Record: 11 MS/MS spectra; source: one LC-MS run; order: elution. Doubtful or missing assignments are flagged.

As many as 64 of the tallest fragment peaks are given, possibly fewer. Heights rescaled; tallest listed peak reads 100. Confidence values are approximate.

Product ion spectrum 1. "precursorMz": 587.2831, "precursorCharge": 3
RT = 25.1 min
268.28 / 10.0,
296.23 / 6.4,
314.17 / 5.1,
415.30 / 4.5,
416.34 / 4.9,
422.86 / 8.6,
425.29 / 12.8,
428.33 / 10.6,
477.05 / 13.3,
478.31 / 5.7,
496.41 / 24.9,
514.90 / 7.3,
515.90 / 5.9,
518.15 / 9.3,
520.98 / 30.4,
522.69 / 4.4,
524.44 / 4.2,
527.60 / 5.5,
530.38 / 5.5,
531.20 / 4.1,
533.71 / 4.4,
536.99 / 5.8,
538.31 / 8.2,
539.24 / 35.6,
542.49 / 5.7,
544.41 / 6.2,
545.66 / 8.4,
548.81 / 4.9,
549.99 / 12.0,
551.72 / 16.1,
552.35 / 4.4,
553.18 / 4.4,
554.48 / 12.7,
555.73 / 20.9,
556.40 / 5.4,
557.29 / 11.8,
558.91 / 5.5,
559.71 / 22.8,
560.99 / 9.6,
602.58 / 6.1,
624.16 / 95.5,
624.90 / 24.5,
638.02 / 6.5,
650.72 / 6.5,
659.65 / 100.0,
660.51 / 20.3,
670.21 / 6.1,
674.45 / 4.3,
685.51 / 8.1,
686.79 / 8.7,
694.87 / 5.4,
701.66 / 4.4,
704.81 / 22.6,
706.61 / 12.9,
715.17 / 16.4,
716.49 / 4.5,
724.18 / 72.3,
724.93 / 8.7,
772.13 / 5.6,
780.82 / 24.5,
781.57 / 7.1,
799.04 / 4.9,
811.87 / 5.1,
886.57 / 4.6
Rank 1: EAIEAAGGTAEYHRER [90%]
Precursor mass error: -0.6 ppm
Organism: Haloferax volcanii
Fragment ions: 559.71 y9 2+ | 624.16 y11 2+ +AG | 659.65 y12 2+ +A | 724.18 y13 2+ +E | 780.82 y14 2+ +I | 520.98 y14 3+ | 314.17 b3 +EAI | 296.23 b3-H2O | 425.29 b4-H2O | 557.29 a6

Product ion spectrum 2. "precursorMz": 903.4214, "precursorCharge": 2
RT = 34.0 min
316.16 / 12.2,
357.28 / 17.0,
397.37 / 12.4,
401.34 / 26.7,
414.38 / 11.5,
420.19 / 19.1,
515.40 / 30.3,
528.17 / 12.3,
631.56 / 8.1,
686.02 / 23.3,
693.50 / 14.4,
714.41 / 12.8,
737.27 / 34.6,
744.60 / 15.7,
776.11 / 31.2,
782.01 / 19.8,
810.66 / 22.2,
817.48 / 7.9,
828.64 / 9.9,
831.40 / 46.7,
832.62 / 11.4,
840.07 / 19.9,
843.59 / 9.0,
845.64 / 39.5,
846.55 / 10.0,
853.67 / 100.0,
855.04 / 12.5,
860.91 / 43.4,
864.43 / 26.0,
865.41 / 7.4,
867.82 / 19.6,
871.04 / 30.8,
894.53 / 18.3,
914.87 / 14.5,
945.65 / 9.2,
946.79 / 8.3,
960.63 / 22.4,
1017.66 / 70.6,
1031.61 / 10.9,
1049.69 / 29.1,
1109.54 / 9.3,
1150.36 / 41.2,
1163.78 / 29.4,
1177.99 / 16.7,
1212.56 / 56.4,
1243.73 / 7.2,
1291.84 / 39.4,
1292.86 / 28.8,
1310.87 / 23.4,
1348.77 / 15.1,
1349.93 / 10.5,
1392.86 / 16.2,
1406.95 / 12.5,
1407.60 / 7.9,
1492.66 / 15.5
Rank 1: AGDRPNYSVSEDTPAAR [80%]; something else [20%]
Fragment ions: 414.38 y4 | 515.40 y5 +T | 945.65 y9 | 1406.95 y13 | 782.01 y14 2+ +R | 960.63 b9 | 1291.84 b12 +SED | 1392.86 b13 +T | 397.37 y4-NH3 | 843.59 b8-H2O | 894.53 parent-H2O 2+ | 1292.86 b12 iso1

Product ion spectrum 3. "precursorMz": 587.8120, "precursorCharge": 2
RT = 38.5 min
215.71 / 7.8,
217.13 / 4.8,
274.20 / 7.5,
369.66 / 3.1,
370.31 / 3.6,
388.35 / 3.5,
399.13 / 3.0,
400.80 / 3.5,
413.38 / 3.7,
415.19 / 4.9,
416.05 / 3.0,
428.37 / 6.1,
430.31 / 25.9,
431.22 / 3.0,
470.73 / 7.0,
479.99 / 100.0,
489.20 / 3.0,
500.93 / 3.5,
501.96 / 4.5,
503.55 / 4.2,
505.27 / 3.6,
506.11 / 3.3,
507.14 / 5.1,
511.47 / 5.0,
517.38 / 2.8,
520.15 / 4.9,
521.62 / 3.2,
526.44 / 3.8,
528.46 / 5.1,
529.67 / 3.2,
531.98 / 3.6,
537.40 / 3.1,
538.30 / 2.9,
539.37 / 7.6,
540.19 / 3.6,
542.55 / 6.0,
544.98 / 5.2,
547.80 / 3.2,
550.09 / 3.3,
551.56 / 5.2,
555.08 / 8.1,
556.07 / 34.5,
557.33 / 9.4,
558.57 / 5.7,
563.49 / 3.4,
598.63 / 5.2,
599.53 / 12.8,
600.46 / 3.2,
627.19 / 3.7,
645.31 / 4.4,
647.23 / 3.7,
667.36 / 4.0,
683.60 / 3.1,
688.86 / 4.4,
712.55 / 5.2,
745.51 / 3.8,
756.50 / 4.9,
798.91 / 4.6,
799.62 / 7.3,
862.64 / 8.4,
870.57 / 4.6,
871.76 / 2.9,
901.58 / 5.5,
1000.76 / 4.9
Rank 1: TDAASLADRVR [80%]; something else [20%]
Fragment ions: 274.20 y2 +VR | 430.31 y3 +R | 479.99 y9 2+ | 217.13 b2 +TD | 901.58 b9 | 599.53 y5-NH3 | 431.22 y3 iso1 | 600.46 y5-NH3 iso1

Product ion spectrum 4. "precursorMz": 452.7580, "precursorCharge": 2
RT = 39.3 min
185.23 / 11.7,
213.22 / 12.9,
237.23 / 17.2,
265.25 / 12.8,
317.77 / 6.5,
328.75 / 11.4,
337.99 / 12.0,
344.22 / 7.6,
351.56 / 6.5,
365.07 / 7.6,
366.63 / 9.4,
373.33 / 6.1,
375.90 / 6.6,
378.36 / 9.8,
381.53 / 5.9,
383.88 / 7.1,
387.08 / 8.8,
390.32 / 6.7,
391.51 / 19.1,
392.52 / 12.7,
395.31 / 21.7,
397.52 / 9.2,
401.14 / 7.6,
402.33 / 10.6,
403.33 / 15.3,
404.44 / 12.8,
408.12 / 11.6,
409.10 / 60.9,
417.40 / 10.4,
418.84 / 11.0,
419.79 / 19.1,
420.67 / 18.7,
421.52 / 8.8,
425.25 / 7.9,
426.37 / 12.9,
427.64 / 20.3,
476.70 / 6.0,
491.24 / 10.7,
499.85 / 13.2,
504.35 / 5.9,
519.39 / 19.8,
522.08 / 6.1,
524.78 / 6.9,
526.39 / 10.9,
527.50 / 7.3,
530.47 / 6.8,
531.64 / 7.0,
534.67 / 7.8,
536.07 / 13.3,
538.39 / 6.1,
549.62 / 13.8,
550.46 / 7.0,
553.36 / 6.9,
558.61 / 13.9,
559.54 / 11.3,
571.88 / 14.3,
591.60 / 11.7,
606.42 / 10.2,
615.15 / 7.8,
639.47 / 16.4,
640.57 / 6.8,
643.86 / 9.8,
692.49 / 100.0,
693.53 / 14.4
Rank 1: LVTSLESR [65%]; something else [35%]
Fragment ions: 391.51 y3 +ESR | 504.35 y4 +L | 591.60 y5 +S | 692.49 y6 +T | 213.22 b2 +LV | 185.23 a2 | 693.53 y6 iso1

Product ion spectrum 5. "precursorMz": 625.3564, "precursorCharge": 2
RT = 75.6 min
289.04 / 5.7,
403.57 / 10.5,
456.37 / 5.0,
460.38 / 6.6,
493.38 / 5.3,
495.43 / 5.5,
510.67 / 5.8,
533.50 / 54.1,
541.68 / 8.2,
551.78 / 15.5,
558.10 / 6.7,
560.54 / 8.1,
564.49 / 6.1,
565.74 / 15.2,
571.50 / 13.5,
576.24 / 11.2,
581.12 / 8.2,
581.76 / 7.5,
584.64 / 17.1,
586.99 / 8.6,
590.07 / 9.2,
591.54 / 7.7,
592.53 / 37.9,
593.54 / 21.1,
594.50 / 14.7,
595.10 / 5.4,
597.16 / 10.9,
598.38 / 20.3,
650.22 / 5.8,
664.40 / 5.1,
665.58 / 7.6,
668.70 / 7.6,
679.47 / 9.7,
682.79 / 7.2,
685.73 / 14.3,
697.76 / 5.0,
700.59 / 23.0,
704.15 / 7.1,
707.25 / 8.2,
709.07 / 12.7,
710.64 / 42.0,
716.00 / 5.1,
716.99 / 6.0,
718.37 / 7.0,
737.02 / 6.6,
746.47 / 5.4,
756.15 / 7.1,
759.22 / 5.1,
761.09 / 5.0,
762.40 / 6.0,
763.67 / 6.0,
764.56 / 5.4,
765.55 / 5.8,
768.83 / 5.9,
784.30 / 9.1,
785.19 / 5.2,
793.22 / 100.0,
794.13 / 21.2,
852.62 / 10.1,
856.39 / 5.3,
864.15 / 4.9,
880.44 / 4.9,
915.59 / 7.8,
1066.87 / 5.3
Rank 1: AIPFRPAVHLE [70%]; something else [30%]
Fragment ions: 533.50 y9 2+ | 590.07 y10 2+ +I | 852.62 b8 | 551.78 b10 2+ +HL | 664.40 b6-H2O

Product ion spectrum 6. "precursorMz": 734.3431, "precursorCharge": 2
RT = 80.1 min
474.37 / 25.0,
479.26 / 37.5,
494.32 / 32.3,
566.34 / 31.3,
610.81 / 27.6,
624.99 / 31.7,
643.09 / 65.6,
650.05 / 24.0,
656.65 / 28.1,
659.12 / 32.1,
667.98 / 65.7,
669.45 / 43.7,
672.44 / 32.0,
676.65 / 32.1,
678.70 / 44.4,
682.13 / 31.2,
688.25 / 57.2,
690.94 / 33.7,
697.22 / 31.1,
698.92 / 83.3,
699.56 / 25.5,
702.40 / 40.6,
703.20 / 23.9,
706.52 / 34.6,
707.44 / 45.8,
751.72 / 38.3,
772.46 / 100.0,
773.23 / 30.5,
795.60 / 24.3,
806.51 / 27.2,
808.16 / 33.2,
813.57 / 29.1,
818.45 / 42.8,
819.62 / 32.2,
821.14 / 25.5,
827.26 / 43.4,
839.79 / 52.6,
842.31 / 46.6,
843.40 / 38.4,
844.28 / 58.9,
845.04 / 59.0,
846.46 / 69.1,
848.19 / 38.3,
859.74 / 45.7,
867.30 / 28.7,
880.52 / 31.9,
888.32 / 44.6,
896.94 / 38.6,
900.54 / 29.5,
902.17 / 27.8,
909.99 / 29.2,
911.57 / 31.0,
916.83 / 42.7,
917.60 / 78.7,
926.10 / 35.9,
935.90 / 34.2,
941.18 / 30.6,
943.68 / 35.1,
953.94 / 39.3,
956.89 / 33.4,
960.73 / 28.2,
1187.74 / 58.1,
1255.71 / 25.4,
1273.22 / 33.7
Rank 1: unassigned

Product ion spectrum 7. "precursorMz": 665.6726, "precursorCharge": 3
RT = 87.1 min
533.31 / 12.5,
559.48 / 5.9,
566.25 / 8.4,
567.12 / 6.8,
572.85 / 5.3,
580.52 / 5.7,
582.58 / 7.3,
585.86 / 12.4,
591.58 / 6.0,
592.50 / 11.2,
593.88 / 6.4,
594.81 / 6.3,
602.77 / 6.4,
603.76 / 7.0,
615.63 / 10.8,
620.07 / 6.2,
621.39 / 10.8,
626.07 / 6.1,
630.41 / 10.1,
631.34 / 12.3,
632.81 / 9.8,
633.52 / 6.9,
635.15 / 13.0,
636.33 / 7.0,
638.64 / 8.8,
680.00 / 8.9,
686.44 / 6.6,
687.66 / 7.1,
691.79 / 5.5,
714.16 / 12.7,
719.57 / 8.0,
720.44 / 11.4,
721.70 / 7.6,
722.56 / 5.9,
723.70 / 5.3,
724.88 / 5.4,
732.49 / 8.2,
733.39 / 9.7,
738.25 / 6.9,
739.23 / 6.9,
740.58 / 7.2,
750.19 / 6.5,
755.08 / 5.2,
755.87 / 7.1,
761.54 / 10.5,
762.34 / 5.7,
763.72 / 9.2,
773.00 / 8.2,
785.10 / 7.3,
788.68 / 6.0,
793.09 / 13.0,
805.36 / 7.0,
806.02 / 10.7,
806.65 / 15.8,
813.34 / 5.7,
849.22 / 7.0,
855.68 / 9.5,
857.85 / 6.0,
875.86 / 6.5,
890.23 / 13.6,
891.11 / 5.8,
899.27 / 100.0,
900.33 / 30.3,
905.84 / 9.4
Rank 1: VVSVLDDHGPADAWTVSAR [25%]; something else [75%]
Fragment ions: 533.31 y5 | 719.57 y6 +W | 806.02 y15 2+ | 855.68 y16 2+ +V | 899.27 y17 2+ +S

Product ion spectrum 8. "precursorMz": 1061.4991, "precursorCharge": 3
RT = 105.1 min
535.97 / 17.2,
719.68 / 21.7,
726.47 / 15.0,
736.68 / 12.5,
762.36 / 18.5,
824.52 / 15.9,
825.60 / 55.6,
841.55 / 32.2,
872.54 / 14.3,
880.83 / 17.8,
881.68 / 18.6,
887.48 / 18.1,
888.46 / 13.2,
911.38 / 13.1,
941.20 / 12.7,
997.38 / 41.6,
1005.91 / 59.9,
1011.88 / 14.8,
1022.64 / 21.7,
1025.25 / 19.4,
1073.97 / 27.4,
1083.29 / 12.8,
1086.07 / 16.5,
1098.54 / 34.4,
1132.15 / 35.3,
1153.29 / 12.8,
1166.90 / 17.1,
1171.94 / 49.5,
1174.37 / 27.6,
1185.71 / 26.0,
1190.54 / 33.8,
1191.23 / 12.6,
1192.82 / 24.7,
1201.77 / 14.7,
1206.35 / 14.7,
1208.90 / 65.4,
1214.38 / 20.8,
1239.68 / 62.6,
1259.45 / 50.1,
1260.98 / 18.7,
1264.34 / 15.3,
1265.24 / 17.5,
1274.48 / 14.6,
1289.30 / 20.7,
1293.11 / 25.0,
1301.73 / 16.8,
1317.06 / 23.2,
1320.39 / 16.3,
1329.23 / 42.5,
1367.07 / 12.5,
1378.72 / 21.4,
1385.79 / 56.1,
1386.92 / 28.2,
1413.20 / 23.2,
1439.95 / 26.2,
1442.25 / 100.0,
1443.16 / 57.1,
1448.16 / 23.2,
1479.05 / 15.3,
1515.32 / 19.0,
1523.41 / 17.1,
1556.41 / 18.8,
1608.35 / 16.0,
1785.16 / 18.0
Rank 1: HYILENAFWETEPDIQETDSQRAFSR [60%]; something else [40%]
Fragment ions: 825.60 y14 2+ | 1171.94 y19 2+ | 1264.34 y21 2+ +NA | 1523.41 y25 2+ | 841.55 b7 | 1166.90 b19 2+ | 1274.48 b21 2+ +SQ | 1265.24 b21-H2O 2+ | 1378.72 b23-H2O 2+

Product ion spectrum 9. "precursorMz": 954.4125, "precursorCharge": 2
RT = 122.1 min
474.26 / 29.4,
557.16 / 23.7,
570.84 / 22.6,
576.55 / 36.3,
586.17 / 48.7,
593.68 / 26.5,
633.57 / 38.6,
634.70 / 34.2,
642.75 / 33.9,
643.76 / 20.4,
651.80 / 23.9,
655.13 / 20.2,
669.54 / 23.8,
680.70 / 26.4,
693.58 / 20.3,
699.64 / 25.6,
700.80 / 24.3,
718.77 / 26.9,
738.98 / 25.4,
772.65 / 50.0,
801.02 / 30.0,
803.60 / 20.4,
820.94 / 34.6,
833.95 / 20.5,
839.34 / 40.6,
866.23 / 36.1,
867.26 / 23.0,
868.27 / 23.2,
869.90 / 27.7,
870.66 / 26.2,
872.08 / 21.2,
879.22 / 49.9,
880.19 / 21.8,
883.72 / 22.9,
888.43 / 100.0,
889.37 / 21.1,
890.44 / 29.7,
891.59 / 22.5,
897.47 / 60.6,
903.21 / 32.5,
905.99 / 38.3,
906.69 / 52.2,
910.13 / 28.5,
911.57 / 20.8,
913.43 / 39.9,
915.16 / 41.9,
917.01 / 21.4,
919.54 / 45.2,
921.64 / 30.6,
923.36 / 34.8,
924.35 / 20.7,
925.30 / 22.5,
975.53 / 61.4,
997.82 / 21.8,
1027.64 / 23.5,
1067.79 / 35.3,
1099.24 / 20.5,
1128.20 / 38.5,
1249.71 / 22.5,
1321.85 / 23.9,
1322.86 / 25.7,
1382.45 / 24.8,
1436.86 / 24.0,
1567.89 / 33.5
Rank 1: unidentified

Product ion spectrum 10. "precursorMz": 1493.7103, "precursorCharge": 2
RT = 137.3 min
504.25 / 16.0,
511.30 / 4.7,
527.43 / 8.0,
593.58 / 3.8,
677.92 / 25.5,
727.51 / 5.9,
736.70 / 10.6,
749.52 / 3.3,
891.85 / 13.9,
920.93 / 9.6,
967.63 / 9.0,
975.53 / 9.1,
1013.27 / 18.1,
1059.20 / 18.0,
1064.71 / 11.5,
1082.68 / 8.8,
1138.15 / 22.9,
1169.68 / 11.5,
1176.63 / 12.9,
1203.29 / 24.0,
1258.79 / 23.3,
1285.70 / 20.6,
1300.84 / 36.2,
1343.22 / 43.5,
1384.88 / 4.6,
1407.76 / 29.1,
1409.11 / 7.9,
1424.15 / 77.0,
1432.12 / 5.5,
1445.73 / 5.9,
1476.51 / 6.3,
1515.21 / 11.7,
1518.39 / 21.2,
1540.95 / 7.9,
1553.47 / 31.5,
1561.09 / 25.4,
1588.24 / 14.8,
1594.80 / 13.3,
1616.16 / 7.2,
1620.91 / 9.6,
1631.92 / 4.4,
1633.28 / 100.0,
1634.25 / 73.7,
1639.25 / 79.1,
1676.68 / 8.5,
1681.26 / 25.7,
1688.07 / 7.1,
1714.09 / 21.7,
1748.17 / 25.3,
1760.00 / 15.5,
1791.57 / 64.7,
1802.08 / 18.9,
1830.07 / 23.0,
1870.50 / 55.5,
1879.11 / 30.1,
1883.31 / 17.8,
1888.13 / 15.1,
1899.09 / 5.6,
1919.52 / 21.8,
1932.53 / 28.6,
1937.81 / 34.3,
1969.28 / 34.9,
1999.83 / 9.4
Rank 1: not identified

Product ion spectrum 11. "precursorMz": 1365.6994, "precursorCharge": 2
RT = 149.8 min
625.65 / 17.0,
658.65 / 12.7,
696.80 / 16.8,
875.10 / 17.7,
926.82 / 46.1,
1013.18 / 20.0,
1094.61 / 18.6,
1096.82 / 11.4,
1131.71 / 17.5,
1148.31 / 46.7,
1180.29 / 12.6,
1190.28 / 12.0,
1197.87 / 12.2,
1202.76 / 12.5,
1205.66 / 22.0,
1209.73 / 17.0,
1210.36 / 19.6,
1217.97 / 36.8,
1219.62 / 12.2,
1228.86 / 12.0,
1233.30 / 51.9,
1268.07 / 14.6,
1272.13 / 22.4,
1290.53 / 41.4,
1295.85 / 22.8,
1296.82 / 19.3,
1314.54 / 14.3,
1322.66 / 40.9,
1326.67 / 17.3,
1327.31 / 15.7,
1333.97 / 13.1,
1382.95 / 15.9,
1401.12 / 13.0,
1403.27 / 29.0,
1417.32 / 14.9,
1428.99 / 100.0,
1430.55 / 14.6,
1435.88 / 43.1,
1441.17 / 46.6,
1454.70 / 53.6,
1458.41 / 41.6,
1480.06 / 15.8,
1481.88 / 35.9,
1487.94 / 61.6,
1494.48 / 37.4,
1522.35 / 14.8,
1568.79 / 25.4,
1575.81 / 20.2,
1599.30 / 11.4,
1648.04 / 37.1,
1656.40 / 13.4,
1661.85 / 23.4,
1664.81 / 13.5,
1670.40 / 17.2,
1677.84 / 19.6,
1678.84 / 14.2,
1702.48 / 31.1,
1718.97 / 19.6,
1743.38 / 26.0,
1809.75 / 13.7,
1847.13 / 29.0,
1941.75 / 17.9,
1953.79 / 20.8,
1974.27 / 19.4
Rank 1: not identified

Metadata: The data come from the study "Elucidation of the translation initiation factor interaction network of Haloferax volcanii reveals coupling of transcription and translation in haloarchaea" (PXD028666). Sample origin: Haloferax volcanii. The study maps the protein-protein interaction network of archaeal translation initiation factors and RNA polymerase subunits in Haloferax volcanii. N-terminally His6-tagged baits were overproduced in deletion or wild-type strains, affinity isolated under high salt, and co-isolated proteins identified by LC-MS/MS, with DHFR-overproducing and empty-vector strains as negative controls, in three biological replicates. Experimental condition: material: cytoplasmic extract, nickel affinity eluate; extract: His6-tag co-affinity isolation, tryptic digest. The digestion used trypsin. Instrument used: LTQ Orbitrap Velos. Fragmentation used: CID. Fragments were measured at unit resolution, so match them within 0.5 m/z.